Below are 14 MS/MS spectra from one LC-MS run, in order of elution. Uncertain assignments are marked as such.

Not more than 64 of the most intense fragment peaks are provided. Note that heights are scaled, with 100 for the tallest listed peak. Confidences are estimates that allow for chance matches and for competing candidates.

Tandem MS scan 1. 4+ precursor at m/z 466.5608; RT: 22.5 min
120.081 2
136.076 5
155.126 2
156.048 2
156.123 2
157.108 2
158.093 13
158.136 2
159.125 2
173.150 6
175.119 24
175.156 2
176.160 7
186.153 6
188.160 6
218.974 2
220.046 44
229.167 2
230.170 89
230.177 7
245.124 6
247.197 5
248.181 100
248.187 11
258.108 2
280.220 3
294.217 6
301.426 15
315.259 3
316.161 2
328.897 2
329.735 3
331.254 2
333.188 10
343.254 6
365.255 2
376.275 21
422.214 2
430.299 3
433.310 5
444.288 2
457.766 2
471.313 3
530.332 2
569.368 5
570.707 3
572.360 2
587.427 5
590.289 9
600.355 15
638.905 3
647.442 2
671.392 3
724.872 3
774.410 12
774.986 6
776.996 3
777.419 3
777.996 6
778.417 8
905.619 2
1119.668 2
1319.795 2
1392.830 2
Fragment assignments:
y1: 376.275
y4: 905.619
y9++: 638.905
b1: 587.427
b1++: 294.217
b2++: 329.735
b3++: 365.255
b5++: 444.288
b7++: 530.332
cleaved tag: 230.170
Candidate: [TMT6plex]-K[TMT6plex]AAGTATAK[TMT6plex]K[TMT6plex]
Posterior probability: 90%
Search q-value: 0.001
Precursor neutral mass: 1862.214 Da

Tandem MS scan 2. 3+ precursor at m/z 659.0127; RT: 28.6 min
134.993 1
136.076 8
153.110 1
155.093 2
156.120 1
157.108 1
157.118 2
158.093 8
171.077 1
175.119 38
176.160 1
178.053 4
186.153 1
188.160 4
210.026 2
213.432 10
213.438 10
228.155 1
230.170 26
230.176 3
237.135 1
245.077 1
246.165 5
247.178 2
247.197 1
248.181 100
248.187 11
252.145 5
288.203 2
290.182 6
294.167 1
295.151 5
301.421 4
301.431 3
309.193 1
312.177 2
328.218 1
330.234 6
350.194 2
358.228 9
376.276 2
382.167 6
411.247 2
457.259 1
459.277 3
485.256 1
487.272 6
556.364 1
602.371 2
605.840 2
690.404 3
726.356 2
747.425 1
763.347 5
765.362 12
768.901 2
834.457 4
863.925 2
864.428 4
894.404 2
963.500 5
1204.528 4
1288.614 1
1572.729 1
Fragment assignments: none made
Candidate: none found
Precursor neutral mass: 1974.016 Da

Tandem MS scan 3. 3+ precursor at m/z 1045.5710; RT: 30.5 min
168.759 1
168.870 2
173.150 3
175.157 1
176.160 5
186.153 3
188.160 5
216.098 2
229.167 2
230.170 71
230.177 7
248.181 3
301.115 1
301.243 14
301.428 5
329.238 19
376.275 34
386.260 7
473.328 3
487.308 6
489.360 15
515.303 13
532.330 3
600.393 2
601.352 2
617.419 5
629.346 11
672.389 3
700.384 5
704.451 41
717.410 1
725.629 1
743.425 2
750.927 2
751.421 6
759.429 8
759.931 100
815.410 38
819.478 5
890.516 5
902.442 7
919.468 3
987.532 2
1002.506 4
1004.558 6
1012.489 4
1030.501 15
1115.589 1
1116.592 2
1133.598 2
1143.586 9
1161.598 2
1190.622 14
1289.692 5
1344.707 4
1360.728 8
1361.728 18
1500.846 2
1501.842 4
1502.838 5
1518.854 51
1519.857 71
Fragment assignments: none made
Candidate: not identified
Precursor neutral mass: 3133.691 Da

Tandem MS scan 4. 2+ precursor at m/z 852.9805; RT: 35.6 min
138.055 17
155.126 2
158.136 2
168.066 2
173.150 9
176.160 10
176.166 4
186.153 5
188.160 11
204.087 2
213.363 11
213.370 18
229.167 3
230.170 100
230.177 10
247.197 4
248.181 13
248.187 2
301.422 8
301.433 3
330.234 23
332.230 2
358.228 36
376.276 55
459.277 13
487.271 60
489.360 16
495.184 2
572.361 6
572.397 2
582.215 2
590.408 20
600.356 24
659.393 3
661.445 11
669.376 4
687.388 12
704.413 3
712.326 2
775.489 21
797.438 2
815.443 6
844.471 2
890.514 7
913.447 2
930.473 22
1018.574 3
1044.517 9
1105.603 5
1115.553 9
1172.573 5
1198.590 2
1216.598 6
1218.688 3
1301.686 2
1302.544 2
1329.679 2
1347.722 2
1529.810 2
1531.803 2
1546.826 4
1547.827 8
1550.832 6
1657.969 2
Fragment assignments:
y1: 376.276
y2: 489.360
y3: 590.408
y4: 661.445
y5: 775.489
y6: 890.514
y7: 1018.574
y8: 1105.603
y9: 1218.688
y10: 1347.722
b1: 358.228
b2: 487.271
b3: 600.356
b4: 687.388
b5: 815.443
b6: 930.473
b7: 1044.517
b8: 1115.553
b9: 1216.598
b10: 1329.679
y3-H2O: 572.397
b4-H2O: 669.376
b5-H2O: 797.438
b6-NH3: 913.447
b9-H2O: 1198.590
a1: 330.234
a2: 459.277
a3: 572.361
a4: 659.393
a10: 1301.686
precursor-NH3++: 844.471
cleaved tag: 230.170
Candidate: [TMT6plex]-QELSQDNATLK[TMT6plex]
Posterior probability: 99%
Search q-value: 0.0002
Precursor neutral mass: 1703.946 Da

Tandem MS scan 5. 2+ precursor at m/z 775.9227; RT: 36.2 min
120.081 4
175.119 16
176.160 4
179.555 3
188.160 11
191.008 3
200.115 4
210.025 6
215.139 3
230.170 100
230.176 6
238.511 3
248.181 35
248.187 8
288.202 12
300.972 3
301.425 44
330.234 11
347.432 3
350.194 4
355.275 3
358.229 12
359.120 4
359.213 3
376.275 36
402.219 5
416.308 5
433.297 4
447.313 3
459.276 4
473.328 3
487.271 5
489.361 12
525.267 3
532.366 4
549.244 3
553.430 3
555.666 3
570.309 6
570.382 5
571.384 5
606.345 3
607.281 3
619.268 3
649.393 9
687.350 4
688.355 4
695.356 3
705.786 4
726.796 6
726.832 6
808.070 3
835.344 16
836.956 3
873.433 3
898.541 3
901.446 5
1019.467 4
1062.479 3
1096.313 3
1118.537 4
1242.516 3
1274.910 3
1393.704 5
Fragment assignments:
y1: 376.275
y2: 433.297
y3: 532.366
b2: 402.219
b4: 619.268
b6: 835.344
b8: 1019.467
b9: 1118.537
cleaved tag: 230.170
Candidate: [TMT6plex]-GDGC[Carbamidomethyl]TDLAVGK[TMT6plex]
Posterior probability: 55%
Also possible: another sequence or form (45%)
Precursor neutral mass: 1549.831 Da

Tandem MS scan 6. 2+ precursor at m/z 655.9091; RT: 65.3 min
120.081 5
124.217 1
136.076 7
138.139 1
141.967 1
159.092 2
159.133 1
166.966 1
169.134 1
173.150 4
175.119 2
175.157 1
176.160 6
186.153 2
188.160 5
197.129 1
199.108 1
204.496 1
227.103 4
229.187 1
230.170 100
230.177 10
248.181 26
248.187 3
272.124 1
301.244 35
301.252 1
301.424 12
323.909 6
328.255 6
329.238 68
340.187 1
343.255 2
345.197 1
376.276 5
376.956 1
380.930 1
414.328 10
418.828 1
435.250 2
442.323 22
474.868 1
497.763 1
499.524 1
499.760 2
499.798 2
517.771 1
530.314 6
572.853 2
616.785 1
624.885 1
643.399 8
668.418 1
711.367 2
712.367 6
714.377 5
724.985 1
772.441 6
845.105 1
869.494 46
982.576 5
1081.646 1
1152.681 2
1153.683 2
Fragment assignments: none made
Candidate: none found
Precursor neutral mass: 1309.804 Da

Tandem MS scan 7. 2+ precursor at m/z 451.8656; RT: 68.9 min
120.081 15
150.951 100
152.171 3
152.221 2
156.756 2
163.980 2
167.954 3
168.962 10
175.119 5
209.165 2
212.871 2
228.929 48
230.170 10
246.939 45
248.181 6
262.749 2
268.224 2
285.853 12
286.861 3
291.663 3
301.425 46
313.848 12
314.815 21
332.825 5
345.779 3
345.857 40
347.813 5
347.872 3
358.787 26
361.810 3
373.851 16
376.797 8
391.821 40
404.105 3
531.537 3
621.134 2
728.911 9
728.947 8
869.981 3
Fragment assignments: none made
Candidate: unidentified
Precursor neutral mass: 901.717 Da

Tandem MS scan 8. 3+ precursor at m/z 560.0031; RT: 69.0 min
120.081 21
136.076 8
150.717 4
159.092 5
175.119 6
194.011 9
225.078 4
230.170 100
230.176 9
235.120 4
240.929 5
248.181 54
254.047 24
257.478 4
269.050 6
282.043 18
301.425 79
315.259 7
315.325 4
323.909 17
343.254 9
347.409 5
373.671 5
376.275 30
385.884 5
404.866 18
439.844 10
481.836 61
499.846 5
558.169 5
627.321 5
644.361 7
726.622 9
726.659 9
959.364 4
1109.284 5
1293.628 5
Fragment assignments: none made
Candidate: unassigned
Precursor neutral mass: 1676.987 Da

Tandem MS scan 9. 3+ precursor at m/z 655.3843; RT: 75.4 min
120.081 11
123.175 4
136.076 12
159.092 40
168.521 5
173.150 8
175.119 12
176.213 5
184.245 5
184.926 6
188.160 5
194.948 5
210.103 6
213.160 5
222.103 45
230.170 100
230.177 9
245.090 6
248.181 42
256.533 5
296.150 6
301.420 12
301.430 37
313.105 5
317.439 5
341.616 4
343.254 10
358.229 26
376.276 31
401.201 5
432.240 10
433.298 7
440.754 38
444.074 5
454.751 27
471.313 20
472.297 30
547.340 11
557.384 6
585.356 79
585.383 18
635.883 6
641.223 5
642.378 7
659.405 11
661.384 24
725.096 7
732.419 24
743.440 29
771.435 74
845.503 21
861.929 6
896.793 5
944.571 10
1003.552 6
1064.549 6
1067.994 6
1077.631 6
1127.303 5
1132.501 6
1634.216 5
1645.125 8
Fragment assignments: none made
Candidate: not identified
Precursor neutral mass: 1963.131 Da
A peptide near this m/z would explain some peaks: [TMT6plex]-QINWHLVLANNGK[TMT6plex] (3+), giving y1 376.276, y2 433.298, b2 471.313, y3 547.340, b3 585.356, y4 661.384, y5 732.419, b4 771.435, y6 845.503, y7 944.571

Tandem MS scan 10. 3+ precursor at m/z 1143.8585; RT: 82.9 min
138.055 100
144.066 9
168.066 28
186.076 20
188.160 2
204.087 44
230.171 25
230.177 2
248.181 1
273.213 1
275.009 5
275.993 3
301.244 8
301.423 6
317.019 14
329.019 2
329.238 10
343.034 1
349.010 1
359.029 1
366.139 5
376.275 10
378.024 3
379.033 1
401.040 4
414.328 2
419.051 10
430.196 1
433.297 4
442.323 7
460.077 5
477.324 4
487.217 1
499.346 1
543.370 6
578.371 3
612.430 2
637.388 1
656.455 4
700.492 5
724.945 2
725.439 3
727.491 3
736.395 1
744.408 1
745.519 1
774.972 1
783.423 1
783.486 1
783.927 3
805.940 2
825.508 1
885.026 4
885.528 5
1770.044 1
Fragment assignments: none made
Candidate: no peptide assigned
Precursor neutral mass: 3428.554 Da

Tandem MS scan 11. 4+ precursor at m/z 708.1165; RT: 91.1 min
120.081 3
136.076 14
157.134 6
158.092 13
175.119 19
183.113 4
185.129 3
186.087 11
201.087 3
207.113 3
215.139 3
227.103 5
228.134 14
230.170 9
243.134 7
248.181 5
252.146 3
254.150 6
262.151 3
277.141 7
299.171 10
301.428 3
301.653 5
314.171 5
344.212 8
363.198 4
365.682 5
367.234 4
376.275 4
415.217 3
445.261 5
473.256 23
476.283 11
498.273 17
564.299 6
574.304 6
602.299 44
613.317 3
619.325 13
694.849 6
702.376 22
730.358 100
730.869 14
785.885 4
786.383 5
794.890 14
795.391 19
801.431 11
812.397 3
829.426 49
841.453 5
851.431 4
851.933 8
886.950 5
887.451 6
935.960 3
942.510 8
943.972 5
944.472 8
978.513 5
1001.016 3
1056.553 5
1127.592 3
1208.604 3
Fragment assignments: none made
Candidate: no peptide assigned
Precursor neutral mass: 2828.437 Da

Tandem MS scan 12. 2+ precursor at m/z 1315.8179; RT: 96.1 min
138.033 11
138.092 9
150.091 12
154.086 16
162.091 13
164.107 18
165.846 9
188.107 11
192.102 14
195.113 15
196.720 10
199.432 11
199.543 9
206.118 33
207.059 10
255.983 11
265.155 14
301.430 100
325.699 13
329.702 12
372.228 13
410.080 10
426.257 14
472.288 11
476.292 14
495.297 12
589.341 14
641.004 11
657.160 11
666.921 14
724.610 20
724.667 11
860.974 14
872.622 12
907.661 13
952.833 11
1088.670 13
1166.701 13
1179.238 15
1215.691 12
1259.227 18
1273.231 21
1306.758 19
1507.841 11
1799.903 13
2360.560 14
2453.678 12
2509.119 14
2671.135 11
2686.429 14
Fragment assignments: none made
Candidate: none found
Precursor neutral mass: 2629.621 Da

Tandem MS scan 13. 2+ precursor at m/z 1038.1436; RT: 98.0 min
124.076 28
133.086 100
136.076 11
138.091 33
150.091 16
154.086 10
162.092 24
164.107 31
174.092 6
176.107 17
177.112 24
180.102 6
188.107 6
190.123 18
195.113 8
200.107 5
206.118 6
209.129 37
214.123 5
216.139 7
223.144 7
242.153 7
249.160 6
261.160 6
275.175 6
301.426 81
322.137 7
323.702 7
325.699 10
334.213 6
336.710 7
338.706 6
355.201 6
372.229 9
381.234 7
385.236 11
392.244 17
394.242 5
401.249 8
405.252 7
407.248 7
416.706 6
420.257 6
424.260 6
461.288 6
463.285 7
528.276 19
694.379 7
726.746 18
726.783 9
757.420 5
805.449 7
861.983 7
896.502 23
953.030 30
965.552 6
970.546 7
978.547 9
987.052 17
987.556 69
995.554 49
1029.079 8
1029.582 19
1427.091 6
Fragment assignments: none made
Candidate: unknown
Precursor neutral mass: 2074.273 Da

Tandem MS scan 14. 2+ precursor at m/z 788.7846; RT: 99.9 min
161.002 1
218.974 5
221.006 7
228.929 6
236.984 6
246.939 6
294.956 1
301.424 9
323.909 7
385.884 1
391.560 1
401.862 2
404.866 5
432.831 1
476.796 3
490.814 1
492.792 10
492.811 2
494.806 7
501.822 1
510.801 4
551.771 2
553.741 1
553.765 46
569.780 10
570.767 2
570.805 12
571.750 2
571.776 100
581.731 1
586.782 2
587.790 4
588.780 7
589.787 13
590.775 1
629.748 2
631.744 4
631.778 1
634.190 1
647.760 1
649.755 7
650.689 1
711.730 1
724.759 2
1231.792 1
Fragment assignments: none made
Candidate: none found
Precursor neutral mass: 1575.555 Da

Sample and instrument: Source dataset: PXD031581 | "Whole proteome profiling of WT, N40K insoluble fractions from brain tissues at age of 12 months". Taxon: Mus musculus. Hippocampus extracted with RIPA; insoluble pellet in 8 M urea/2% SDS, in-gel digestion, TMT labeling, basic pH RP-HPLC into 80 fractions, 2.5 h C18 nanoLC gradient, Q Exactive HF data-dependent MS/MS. The sample: run type: fraction series; material: hippocampus; time: 12 months of age; extract: RIPA-insoluble fraction (8 M urea, 2% SDS); tmt mix: wild type and N40K transgenic; fraction: 33. Proteins were proteolysed with trypsin. Recorded with HCD fragmentation (instrument: Q Exactive HF).